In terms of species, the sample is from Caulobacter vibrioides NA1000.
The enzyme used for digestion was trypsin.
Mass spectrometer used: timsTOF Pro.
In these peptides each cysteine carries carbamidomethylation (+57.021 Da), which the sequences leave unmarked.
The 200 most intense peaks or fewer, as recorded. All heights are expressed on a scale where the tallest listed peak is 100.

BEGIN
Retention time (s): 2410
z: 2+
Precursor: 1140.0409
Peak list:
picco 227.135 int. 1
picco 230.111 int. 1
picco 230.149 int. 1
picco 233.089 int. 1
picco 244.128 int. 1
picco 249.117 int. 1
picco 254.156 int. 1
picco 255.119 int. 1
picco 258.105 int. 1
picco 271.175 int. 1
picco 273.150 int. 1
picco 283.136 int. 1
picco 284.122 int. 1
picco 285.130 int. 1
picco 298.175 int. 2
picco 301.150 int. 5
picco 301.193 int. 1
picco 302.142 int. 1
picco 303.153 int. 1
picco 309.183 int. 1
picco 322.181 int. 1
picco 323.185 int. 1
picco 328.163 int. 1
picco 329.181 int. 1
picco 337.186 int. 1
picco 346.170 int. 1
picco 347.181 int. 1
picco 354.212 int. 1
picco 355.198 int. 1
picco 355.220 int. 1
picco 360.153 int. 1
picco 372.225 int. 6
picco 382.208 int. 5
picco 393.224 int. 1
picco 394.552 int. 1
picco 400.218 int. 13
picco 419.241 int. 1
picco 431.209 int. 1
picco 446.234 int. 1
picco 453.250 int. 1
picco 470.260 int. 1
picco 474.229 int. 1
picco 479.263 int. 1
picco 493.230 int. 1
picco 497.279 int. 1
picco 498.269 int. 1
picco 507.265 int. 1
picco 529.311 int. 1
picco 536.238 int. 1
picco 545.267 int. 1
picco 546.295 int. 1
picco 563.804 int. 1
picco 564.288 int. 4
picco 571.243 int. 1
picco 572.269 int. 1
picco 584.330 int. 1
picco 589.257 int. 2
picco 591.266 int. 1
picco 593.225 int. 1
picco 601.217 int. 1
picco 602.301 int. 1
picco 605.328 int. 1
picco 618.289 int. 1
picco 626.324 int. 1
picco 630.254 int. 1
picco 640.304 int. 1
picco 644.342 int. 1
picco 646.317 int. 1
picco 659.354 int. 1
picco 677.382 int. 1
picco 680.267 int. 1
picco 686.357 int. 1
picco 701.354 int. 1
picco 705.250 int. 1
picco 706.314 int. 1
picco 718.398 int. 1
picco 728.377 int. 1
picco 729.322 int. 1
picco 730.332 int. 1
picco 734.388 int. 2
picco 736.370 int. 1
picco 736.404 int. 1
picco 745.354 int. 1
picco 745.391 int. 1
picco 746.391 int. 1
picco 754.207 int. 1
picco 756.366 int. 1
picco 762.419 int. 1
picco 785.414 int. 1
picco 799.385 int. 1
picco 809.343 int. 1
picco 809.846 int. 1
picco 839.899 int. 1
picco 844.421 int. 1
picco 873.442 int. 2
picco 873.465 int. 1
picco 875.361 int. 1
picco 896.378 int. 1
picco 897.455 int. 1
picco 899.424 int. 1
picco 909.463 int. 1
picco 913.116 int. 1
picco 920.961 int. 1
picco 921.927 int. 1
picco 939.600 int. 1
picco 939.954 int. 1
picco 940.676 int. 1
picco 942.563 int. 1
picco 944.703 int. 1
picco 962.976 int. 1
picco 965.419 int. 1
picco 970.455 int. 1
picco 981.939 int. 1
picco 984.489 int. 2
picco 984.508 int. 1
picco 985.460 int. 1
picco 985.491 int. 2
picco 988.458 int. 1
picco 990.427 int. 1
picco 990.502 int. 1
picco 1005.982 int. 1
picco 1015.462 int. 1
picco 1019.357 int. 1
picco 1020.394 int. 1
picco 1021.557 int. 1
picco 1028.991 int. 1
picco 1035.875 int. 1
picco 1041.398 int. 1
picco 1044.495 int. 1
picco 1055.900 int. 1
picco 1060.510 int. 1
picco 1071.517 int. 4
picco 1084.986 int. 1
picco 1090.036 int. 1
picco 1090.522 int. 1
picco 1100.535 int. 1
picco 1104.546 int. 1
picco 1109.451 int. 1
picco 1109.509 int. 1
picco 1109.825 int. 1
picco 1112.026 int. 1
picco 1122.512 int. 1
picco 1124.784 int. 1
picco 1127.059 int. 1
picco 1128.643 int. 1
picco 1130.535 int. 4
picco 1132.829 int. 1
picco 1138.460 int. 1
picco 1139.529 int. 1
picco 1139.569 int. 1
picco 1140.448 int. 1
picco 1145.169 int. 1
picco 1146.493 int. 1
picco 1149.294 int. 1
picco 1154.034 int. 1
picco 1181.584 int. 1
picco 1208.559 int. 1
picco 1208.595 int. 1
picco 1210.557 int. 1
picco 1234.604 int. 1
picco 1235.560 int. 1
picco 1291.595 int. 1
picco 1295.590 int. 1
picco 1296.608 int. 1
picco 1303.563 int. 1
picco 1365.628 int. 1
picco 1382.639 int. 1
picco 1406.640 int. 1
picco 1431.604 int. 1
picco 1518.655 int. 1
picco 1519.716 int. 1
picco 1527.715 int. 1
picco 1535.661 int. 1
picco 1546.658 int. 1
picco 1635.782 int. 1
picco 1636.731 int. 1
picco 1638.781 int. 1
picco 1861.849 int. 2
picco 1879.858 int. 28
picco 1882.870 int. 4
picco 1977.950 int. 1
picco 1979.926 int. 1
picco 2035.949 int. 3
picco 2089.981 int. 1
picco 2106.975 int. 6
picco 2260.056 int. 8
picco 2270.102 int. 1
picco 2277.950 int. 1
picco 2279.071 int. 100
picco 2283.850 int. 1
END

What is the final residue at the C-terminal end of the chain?
Arginine, written R.

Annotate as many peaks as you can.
{"244.128": "b3+", "283.136": "b4-H2O+", "301.150": "b4+", "372.225": "a5+", "382.208": "b5-H2O+", "393.224": "y3+", "400.218": "b5+", "479.263": "b6-H2O+", "507.265": "y4+", "564.288": "y5+", "589.257": "int PFTQD", "626.324": "b7-H2O+", "644.342": "b7+", "734.388": "y7+", "745.391": "b8+", "746.391": "b8+ isotope", "873.442": "b9+", "897.455": "y8+", "970.455": "b10-H2O+", "984.489": "y9+", "985.491": "y9+ isotope", "1071.517": "y10+", "1208.559": "b12+", "1291.595": "y12+", "1295.590": "b13+", "1406.640": "y13+", "1861.849": "y17-H2O+", "1879.858": "y17+", "2035.949": "y19+", "2106.975": "y20+", "2279.071": "prec+"}

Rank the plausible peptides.
TAAGVPFTQDGYSSYGLGNAFR
Chance of being right: 0.99
Other contenders: none in contention

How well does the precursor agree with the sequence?
The theoretical value, m/z 1140.0400, yields a relative error of +0.8 ppm.

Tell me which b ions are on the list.
b3, b4, b5, b7, b8, b9, b12 and b13.